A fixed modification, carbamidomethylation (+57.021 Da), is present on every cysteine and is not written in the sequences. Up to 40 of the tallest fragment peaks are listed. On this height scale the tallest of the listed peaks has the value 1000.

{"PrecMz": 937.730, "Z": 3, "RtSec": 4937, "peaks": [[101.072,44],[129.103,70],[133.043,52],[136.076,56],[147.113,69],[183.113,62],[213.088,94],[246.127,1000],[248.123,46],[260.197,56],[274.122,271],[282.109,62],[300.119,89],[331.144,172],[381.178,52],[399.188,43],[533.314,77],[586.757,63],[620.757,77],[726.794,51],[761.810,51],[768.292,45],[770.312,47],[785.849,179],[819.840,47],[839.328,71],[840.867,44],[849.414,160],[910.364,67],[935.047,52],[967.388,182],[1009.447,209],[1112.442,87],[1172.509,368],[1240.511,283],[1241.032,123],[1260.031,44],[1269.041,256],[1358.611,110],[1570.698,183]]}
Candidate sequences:
1) CIGPGCCHVAQPDSVYCSNDCILK at M+1, probability 0.90
Elemental formula: C114H180N34O39S5
Calculated mass: 2809.1750 Da
Explained intensity: 85%
Bonds covered: 12 of 23
From protein: Death-inducer obliterator 1 (DIDO1, Q9BTC0)
Position in protein: 397-420
Residues whose order the peaks leave open: C1-I2, P4-A10, P12-D13, S18-D20, C21-I22
Annotation:
* 246.127 = a2
* 1172.509 = y9
* 1240.511 = b11
* 274.122 = b2
* 1269.041 = y22^2
* 1009.447 = y8
* 1570.698 = y13
* 785.849 = y13^2
* 331.144 = b3
* 849.414 = y7
* 1358.611 = y11
* 213.088 = PD internal
* 300.119 = PDS internal
* 1112.442 = b10
* 533.314 = y4
* 620.757 = b11^2
* 129.103 = y1-H2O
* 147.113 = y1
* 586.757 = y9^2
* 282.109 = PDS-H2O internal
* 260.197 = y2
* 136.076 = Y immonium
* 133.043 = a1
* 726.794 = b13^2
* 770.312 = b14^2
* 819.840 = b15^2
* 101.072 = Q immonium
* 1260.031 = y22-H2O^2
* 840.867 = y14-H2O^2
* 399.188 = PDSV internal

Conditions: Species: Homo sapiens. Sample details: strain: K562; material: cytoplasmic fraction; extract: total protein; method: nanoLC-MS/MS Q Exactive Plus, data-dependent. The proteins had been digested by trypsin. Ion dissociation was performed by HCD.